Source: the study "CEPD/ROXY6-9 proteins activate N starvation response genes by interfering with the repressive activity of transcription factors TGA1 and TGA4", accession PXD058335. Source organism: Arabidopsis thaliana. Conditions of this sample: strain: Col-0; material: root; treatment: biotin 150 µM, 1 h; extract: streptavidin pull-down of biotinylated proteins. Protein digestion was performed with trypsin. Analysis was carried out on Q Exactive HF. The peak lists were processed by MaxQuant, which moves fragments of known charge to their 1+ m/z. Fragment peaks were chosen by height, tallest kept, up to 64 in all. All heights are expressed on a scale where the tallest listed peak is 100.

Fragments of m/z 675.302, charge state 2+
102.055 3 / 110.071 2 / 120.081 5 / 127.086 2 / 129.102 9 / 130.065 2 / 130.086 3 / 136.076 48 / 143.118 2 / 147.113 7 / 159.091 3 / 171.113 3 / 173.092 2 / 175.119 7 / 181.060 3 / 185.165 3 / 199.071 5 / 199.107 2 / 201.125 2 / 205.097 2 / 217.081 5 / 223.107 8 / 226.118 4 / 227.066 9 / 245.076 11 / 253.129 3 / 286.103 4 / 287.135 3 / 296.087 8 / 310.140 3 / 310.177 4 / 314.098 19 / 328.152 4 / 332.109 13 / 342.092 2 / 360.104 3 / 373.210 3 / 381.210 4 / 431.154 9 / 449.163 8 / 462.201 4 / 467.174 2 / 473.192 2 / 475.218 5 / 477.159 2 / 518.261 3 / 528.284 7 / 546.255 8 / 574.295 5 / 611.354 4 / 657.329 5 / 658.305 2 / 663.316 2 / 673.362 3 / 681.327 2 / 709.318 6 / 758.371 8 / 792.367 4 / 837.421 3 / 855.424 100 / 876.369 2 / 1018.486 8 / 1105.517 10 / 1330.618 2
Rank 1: EDSYPTEFAYK - 99%
Mods: none | Theoretical neutral mass: 1348.5823 Da | Intensity explained: 71% | Backbone bonds with an ion: 9 of 10 | Neutral mass: 1348.589 Da
Explained peaks:
102.055 3 (a1) / 110.071 2 (n/a) / 120.081 5 (immonium F) / 127.086 2 (n/a) / 129.102 9 (y1-H2O) / 130.065 2 (n/a) / 130.086 3 (y1-NH3) / 136.076 48 (immonium Y) / 143.118 2 (n/a) / 147.113 7 (y1) / 159.091 3 (n/a) / 171.113 3 (int(PT-CO)) / 173.092 2 (n/a) / 175.119 7 (n/a) / 181.060 3 (n/a) / 185.165 3 (n/a) / 199.071 5 (n/a) / 199.107 2 (int(PT)) / 201.125 2 (n/a) / 205.097 2 (n/a) / 217.081 5 (a2) / 223.107 8 (n/a) / 226.118 4 (n/a) / 227.066 9 (b2-H2O) / 245.076 11 (b2) / 253.129 3 (n/a) / 286.103 4 (n/a) / 287.135 3 (n/a) / 296.087 8 (n/a) / 310.140 3 (int(PTE-H2O)) / 310.177 4 (y2) / 314.098 19 (b3-H2O) / 328.152 4 (int(PTE)) / 332.109 13 (b3) / 342.092 2 (n/a) / 360.104 3 (n/a) / 373.210 3 (n/a) / 381.210 4 (y3) / 431.154 9 (n/a) / 449.163 8 (n/a) / 462.201 4 (n/a) / 467.174 2 (n/a) / 473.192 2 (n/a) / 475.218 5 (int(PTEF)) / 477.159 2 (b4-H2O) / 518.261 3 (n/a) / 528.284 7 (y4) / 546.255 8 (int(PTEFA)) / 574.295 5 (n/a) / 611.354 4 (n/a) / 657.329 5 (y5) / 658.305 2 (n/a) / 663.316 2 (n/a) / 673.362 3 (n/a) / 681.327 2 (n/a) / 709.318 6 (int(PTEFAY)) / 758.371 8 (y6) / 792.367 4 (n/a) / 837.421 3 (y7-H2O) / 855.424 100 (y7) / 876.369 2 (n/a) / 1018.486 8 (y8) / 1105.517 10 (y9) / 1330.618 2 (n/a)